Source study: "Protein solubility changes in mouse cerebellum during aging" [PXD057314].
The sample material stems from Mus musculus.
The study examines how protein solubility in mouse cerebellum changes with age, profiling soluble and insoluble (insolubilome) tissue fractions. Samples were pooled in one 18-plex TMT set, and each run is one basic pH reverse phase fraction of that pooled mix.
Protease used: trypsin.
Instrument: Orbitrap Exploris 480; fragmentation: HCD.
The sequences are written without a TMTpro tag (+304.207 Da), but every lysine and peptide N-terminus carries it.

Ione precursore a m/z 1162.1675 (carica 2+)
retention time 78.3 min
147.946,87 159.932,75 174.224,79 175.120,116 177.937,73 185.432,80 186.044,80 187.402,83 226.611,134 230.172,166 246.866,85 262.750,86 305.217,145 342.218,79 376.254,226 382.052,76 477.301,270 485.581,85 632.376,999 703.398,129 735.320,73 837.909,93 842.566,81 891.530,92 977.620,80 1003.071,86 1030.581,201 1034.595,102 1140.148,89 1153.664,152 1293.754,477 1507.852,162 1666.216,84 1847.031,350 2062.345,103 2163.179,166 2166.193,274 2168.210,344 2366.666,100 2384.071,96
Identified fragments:
175.12: y1 +R
632.38: y6
1293.75: y9 +NKD
1507.85: y11 +VD
1847.03: y14 +PEI
376.25: b1 +A
477.30: b2 +T
703.40: b4 +PE
1030.58: b7 +IVD
305.22: intact tag
Candidates: {"ATPEIVDNKDGTVTVR": "90%"}
Theoretical neutral mass: 2322.3040 Da
Backbone bonds with an ion: 7 of 15
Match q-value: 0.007
Protein's organism: Mus musculus
Measured neutral mass: 2322.320 Da